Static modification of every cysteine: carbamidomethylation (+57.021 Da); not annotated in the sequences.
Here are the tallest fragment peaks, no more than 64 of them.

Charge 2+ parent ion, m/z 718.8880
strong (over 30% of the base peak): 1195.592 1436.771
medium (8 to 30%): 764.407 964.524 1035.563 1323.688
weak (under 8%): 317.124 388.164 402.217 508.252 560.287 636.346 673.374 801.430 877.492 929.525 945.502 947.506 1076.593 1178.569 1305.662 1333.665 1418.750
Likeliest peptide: LKCASLQKFGER
Confidence in the match: secure
Elemental formula: C62H105N19O18S; Calculated monoisotopic mass: 1435.7606 Da; Backbone bonds with an ion: 9 of 11; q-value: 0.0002; Protein's organism: Homo sapiens; Observed mass: 1435.761 Da; Order taken from the database: G10-R12
Annotation:
402.22: b(3)
508.25: y(4)
560.29: b(5)
636.35: y(5)
673.37: b(6)
764.41: y(6)
801.43: b(7)
877.49: y(7)
929.53: b(8)
964.52: y(8)
1035.56: y(9)
1076.59: b(9)
1178.57: y(10)-17
1195.59: y(10)
1323.69: y(11)
1436.77: parent

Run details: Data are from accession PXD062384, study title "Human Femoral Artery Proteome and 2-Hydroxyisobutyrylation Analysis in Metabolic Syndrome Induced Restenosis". Sample species: Homo sapiens. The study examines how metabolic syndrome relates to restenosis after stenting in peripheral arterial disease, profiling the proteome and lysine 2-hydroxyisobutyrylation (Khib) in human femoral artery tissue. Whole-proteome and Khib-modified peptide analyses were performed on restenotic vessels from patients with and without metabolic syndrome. Protease used: trypsin. The instrument was timsTOF Pro. Multiply charged fragments may be listed at their singly charged m/z, since the data were charge-deconvoluted.